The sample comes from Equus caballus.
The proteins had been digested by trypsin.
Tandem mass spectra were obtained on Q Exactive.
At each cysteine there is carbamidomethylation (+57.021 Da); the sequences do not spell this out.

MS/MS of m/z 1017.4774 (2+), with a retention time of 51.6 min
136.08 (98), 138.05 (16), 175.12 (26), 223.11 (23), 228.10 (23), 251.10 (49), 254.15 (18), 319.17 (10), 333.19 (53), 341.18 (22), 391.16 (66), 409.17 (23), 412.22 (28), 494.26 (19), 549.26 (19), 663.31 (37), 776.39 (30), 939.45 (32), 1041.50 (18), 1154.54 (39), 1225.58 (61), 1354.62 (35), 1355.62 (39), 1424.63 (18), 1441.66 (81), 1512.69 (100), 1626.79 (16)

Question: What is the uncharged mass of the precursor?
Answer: 2032.940 Da, from (m/z − 1.00728) × 2.

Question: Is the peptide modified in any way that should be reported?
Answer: None.

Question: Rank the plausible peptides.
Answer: YSGTIASEANTYLNSEGTR (confident)

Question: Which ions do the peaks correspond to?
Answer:
- 136.08: imm. Y
- 175.12: y1+
- 223.11: a2+
- 251.10: b2+
- 333.19: y3+
- 391.16: b4-H2O+
- 409.17: b4+
- 549.26: y5+
- 663.31: y6+
- 776.39: y7+
- 939.45: y8+
- 1154.54: y10+
- 1225.58: y11+
- 1354.62: y12+
- 1355.62: y12+ M+1
- 1424.63: y13-NH3+
- 1441.66: y13+
- 1512.69: y14+

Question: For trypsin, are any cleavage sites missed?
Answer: There are none.

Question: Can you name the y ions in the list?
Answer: y1, y3, y5, y6, y7, y8, y10, y11, y12, y13 and y14.

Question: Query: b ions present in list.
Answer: b2 and b4.

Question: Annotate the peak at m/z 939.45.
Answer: The ion observed at m/z 939.45 is y8+. It represents the last 8 residues (YLNSEGTR), charge 1+.